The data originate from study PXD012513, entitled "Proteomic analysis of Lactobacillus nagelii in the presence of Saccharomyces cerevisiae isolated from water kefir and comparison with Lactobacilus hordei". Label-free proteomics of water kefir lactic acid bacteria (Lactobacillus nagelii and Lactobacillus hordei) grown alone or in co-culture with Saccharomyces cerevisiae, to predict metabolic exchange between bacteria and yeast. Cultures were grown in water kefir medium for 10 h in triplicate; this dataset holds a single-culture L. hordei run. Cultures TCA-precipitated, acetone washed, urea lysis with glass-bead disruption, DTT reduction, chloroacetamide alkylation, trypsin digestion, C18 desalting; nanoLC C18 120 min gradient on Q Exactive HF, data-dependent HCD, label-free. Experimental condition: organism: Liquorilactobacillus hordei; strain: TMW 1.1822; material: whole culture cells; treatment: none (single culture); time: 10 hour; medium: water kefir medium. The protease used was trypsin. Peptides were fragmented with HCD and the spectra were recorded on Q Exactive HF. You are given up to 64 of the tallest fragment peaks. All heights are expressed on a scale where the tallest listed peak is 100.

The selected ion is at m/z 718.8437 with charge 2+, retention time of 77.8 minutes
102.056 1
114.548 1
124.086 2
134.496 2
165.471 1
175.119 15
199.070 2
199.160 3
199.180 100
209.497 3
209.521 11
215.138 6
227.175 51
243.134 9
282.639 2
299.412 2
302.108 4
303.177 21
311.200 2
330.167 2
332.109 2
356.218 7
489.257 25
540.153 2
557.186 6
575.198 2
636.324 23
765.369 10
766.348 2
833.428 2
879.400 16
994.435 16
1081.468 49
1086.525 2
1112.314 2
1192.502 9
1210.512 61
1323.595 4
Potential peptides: {"LLESDNEFWQR": 0.99}
Mods: none
Theoretical neutral mass: 1435.6732 Da
Precursor mass error: -0.2 ppm
Share of listed intensity explained: 86%
Protein: MarR family transcriptional regulator (BSQ49_01855, A0A3S6QM88)
Labelled peaks: 175.12 is y(1)+, 303.18 is y(2)+, 489.26 is y(3)+, 636.32 is y(4)+, 765.37 is y(5)+, 994.44 is y(7)+, 1081.47 is y(8)+, 1210.51 is y(9)+, 1323.60 is y(10)+, 227.18 is b(2)+, 356.22 is b(3)+, 1192.50 is y(9)-H2O+, 199.18 is a(2)+, 215.14 is int. LE-CO, 243.13 is int. LE, 330.17 is int. LES, 332.11 is int. ESD, 102.06 is Imm-E